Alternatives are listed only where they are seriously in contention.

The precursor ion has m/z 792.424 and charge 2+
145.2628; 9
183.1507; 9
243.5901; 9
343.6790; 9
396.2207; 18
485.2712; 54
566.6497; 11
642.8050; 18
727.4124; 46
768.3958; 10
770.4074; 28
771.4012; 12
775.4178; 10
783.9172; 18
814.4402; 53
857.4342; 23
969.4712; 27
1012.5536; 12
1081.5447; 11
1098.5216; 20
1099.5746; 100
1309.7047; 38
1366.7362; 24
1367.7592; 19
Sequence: RSGVEVVSPTSPLGQA
Conf.: fairly high, 90%
Modified residues: none
Chemical formula: C67H114N20O24
Calculated monoisotopic mass: 1582.8315 Da
Explained intensity: 69%
Backbone bonds with an ion: 6 of 15
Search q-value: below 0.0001
Protein match: Transcription elongation factor GreA (greA, A0A0D8FW35)
Protein positions: 116-131
Organism: Ferrimicrobium acidiphilum
Observed mass: 1582.833 Da
Peptide ends: one end was not made by the enzyme
Order not fixed by the main ion series: R1-V7, P9-T10, P12-L13, Q15-A16
Peak assignments: 485.27 y_5 | 727.41 b_7 | 770.41 y_8 | 783.92 parent-17^2 | 814.44 b_8 | 857.43 y_9 | 1012.55 b_10 | 1081.54 b_11-18 | 1099.57 b_11 | 1309.70 b_13 | 1366.74 b_14

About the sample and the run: Derived from Ferrimicrobium acidiphilum DSM 19497. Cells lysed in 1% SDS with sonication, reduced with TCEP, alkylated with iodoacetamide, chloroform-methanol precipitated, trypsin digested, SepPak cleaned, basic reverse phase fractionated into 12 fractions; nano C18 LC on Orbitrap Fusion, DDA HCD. Experimental condition: strain: DSM 19497; material: cells. Proteolytic enzyme: trypsin. Instrument and fragmentation method: Orbitrap Fusion, HCD.